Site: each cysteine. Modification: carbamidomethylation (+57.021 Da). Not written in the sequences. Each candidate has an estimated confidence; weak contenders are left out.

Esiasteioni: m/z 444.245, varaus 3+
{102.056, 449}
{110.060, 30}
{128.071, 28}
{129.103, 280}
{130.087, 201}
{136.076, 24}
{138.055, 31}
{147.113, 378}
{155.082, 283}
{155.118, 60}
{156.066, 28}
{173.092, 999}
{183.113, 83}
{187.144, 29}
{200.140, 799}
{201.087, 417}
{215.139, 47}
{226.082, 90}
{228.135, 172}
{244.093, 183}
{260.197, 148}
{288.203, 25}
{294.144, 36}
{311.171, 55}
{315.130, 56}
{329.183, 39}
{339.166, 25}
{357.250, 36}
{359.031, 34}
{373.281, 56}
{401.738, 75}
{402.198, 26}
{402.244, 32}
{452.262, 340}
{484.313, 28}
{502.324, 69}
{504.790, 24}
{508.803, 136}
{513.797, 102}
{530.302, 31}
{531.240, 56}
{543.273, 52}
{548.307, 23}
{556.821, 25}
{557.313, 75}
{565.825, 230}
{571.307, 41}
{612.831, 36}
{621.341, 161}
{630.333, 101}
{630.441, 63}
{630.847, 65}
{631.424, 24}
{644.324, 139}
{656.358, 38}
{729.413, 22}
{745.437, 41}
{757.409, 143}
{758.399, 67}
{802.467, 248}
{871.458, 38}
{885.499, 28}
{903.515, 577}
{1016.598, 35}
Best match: AENITGDKEILK
How sure: confident, 99%
Alternatives: none close
Molecular formula: C57H99N15O21 | Share of listed intensity explained: 78% | Bond coverage: 8 of 11 | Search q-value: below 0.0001 | Species: Photorhabdus laumondii | Stretches of unproven order: A1-E2, G6-K8
Fragment annotation:
{102.056, 449} <immonium E>
{110.060, 30} <unassigned>
{128.071, 28} <unassigned>
{129.103, 280} <y1-H2O>
{130.087, 201} <y1-NH3>
{136.076, 24} <unassigned>
{138.055, 31} <unassigned>
{147.113, 378} <y1>
{155.082, 283} <unassigned>
{155.118, 60} <unassigned>
{156.066, 28} <unassigned>
{173.092, 999} <a2>
{183.113, 83} <unassigned>
{187.144, 29} <y3 2+>
{200.140, 799} <int(NI-CO)>
{201.087, 417} <b2>
{215.139, 47} <int(IT)>
{226.082, 90} <int(EN-H2O)>
{228.135, 172} <int(NI)>
{244.093, 183} <int(EN)>
{260.197, 148} <y2>
{288.203, 25} <unassigned>
{294.144, 36} <unassigned>
{311.171, 55} <int(NIT-H2O)>
{315.130, 56} <b3>
{329.183, 39} <int(NIT)>
{339.166, 25} <unassigned>
{357.250, 36} <unassigned>
{359.031, 34} <unassigned>
{373.281, 56} <y3>
{401.738, 75} <y7 2+>
{402.198, 26} <int(TGDK)>
{402.244, 32} <y7 2+ isotope>
{452.262, 340} <y8 2+>
{484.313, 28} <y4-H2O>
{502.324, 69} <y4>
{504.790, 24} <unassigned>
{508.803, 136} <y9 2+>
{513.797, 102} <unassigned>
{530.302, 31} <unassigned>
{531.240, 56} <unassigned>
{543.273, 52} <unassigned>
{548.307, 23} <unassigned>
{556.821, 25} <y10-H2O 2+>
{557.313, 75} <y10-NH3 2+>
{565.825, 230} <y10 2+>
{571.307, 41} <unassigned>
{612.831, 36} <unassigned>
{621.341, 161} <y11-H2O 2+>
{630.333, 101} <unassigned>
{630.441, 63} <unassigned>
{630.847, 65} <unassigned>
{631.424, 24} <unassigned>
{644.324, 139} <unassigned>
{656.358, 38} <unassigned>
{729.413, 22} <unassigned>
{745.437, 41} <unassigned>
{757.409, 143} <unassigned>
{758.399, 67} <unassigned>
{802.467, 248} <y7>
{871.458, 38} <unassigned>
{885.499, 28} <y8-H2O>
{903.515, 577} <y8>
{1016.598, 35} <y9>

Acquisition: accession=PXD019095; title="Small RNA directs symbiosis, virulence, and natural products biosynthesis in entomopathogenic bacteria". The origin of the sample is Photorhabdus laumondii. Digestion: trypsin. Instrument for these spectra: Q Exactive.